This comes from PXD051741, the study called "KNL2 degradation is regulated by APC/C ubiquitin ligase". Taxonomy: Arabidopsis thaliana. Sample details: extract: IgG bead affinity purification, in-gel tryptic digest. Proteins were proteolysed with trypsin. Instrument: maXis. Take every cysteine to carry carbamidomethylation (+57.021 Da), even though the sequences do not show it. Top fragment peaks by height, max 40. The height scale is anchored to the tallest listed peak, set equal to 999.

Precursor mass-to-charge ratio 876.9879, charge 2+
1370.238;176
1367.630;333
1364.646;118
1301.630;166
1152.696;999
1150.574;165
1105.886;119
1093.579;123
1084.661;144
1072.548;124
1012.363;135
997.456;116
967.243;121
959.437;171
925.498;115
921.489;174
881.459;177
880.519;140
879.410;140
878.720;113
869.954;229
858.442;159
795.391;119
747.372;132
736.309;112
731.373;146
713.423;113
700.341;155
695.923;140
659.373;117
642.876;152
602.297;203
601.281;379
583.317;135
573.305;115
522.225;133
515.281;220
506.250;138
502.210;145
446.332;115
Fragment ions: 659.373 y7, 1152.696 y12, 502.210 b5, 601.281 b6 +V
Sequence: DSLADVPVLALTATAAPK
Reliability: toss-up